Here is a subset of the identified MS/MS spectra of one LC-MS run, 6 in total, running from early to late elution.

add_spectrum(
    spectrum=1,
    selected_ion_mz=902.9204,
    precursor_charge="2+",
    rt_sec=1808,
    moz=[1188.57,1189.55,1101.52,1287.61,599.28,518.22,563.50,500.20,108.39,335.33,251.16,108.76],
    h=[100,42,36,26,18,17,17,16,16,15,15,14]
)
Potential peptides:
1. VDSSEVSSNSTLHEGTR 0.90
Order not fixed by the main ion series: V1-E5, S8-L12, H13-R17
Ions assigned:
y11 1188.57
y10 1101.52
y12 1287.61
y5 599.28
b5 518.22
b5-18 500.20

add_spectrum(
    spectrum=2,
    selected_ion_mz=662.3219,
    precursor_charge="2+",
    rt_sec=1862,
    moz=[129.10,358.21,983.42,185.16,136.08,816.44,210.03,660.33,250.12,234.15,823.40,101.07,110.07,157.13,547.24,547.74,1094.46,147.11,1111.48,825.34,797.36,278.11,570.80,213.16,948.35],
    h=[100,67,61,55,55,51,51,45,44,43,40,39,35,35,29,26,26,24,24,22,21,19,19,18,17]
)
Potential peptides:
1. VLQC[Carbamidomethyl]YSTNPNK 0.99
Order not fixed by the main ion series: V1-L2, S6-N8, P9-N10
Ions assigned:
y1-18 129.10
y3 358.21
y8 983.42
a2 185.16
immonium Y 136.08
y6 660.33
y7 823.40
immonium Q 101.07
y9-18^2+ 547.24
y9-17^2+ 547.74
y9-17 1094.46
y1 147.11
y9 1111.48
b2 213.16

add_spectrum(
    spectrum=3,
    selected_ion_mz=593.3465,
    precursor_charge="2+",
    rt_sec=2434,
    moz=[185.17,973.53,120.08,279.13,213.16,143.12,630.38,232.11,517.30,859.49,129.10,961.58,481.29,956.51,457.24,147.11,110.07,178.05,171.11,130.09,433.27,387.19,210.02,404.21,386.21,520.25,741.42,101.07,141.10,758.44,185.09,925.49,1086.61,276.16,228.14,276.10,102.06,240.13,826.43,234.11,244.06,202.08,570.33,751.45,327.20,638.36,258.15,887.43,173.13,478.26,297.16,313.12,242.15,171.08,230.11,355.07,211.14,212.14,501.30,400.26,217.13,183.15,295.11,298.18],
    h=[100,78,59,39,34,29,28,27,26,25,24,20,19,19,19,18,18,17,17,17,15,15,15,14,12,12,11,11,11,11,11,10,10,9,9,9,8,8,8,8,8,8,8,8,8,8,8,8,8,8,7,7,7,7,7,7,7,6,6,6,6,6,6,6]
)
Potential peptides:
1. VINTQLLQEK 0.99
Order not fixed by the main ion series: none
Ions assigned:
a2 185.17
y8 973.53
b2 213.16
y5 630.38
y4 517.30
y7 859.49
y1-18 129.10
y8-17 956.51
INTQ internal 457.24
y1 147.11
y1-17 130.09
y3-17 387.19
y3 404.21
y3-18 386.21
y6-17 741.42
immonium Q 101.07
y6 758.44
y9 1086.61
y2 276.16
IN internal 228.14
immonium E 102.06
b3 327.20
y2-18 258.15
y8-18^2+ 478.26
QL internal 242.15
TQ internal 230.11

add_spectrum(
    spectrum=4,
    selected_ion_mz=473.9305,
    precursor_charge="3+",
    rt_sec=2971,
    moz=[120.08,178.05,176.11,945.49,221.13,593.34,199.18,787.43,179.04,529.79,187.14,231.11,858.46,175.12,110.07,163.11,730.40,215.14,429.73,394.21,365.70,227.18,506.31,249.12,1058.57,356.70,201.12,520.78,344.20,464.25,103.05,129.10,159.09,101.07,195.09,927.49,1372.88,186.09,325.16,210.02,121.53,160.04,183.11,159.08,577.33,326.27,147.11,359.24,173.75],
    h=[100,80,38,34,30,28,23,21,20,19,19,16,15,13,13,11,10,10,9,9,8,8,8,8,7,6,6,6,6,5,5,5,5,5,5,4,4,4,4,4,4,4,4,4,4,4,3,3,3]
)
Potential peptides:
1. FTLLSAGHSFLAR 0.99
Order not fixed by the main ion series: F1-T2, L11-A12
Ions assigned:
immonium F 120.08
y9 945.49
a2 221.13
y5 593.34
LL-28 internal 199.18
y7 787.43
y10^2+ 529.79
TL-28 internal 187.14
b2-18 231.11
y8 858.46
y1 175.12
immonium H 110.07
y6 730.40
TL internal 215.14
y8^2+ 429.73
y7^2+ 394.21
y6^2+ 365.70
LL internal 227.18
y4 506.31
b2 249.12
y10 1058.57
y6-18^2+ 356.70
LS internal 201.12
y10-18^2+ 520.78
b3-18 344.20
y9-18^2+ 464.25
GH internal 195.09
LS-18 internal 183.11
SA internal 159.08
y11-18^2+ 577.33
y3 359.24

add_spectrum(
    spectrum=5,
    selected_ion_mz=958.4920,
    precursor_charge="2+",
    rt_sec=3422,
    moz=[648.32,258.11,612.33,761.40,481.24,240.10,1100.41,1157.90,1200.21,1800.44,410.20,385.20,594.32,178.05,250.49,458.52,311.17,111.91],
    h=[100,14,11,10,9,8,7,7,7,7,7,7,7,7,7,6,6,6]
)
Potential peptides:
1. EQVAALINC[Carbamidomethyl]GVIPPFC[Carbamidomethyl]K 0.90
Order not fixed by the main ion series: E1-Q2, V3-L6, I7-V11, P13-K17
Ions assigned:
y5 648.32
b2 258.11
b6 612.33
y6 761.40
b5-18 481.24
b2-18 240.10
b4-18 410.20
b6-18 594.32

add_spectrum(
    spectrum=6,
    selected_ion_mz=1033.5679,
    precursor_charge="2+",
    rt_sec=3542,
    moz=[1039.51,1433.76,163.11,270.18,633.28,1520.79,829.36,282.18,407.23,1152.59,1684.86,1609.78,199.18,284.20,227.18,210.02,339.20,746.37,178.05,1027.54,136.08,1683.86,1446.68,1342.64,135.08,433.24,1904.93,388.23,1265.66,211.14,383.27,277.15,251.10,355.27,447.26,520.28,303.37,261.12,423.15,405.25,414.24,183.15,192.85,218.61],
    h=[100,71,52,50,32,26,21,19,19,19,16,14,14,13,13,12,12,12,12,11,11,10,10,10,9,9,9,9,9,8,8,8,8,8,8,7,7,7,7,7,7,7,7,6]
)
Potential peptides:
1. VGIIYSPALIPISGYDPYK 0.99
Order not fixed by the main ion series: V1-I3, P7-A8, P11-I12, S13-D16, P17-K19
Ions assigned:
y9 1039.51
y13 1433.76
b3 270.18
PISGYD internal 633.28
y14 1520.79
y7 829.36
PAL internal 282.18
y3 407.23
y10 1152.59
y15 isotope 1684.86
II-28 internal 199.18
GII internal 284.20
II internal 227.18
immonium Y 136.08
y15 1683.86
y11 1265.66
IP internal 211.14
b4 383.27
IY internal 277.15
a4 355.27
GIIY internal 447.26
PY internal 261.12
SGYD internal 423.15
IP-28 internal 183.15

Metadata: Proteolytic enzyme: trypsin. Acquisition: HCD on Q Exactive.